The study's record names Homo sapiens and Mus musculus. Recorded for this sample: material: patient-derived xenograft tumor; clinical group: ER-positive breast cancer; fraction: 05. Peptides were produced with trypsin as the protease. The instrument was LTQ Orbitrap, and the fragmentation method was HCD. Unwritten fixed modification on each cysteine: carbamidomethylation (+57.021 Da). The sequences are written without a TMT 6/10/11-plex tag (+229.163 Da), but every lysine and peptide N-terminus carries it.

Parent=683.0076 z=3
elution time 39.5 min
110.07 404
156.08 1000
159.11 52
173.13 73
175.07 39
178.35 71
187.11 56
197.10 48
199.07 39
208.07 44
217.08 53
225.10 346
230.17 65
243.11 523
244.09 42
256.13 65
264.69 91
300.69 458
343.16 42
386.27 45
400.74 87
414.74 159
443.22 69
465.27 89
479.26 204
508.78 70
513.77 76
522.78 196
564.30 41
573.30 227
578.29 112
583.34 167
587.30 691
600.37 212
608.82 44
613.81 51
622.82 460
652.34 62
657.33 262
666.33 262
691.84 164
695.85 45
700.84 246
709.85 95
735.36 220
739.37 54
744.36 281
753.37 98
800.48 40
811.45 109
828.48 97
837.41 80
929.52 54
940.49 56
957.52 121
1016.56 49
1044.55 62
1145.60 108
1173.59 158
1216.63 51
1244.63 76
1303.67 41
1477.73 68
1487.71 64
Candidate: RVDVEESEASSSVSISH
Certainty: confident
Alternative assignments: nothing close
PTMs: only the fixed ones; Molecular formula: C81[13C]4H140N23[15N]O34; Calculated monoisotopic mass: 2046.0068 Da; Precursor mass error: -2.9 ppm; Matched intensity: 82%; Backbone bonds with an ion: 13 of 16; Neutral mass: 2046.001 Da; Order not shown by the fragments: V2-D3, V4-E5, S14-I15
Matched peaks: 110.07 (immonium H), 156.08 (y1), 159.11 (int(SV-CO)), 175.07 (int(SS)), 187.11 (int(SV)), 199.07 (int(ES-H2O)), 217.08 (int(ES)), 225.10 (y2-H2O), 230.17 (whole tag), 243.11 (y2), 300.69 (b3^2+), 386.27 (b1), 414.74 (b5^2+), 443.22 (y4), 479.26 (b6^2+), 513.77 (b7-H2O^2+), 522.78 (b7^2+), 578.29 (b8-H2O^2+), 583.34 (b3-NH3), 587.30 (b8^2+), 600.37 (b3), 613.81 (b9-H2O^2+), 622.82 (b9^2+), 657.33 (b10-H2O^2+), 666.33 (b10^2+), 700.84 (b11-H2O^2+), 709.85 (b11^2+), 744.36 (b12-H2O^2+), 753.37 (b12^2+), 800.48 (a5), 811.45 (b5-NH3), 828.48 (b5), 837.41 (b14-H2O^2+), 929.52 (a6), 940.49 (b6-NH3), 957.52 (b6), 1016.56 (a7), 1044.55 (b7), 1145.60 (a8), 1173.59 (b8), 1216.63 (a9), 1244.63 (b9), 1487.71 (b12-H2O)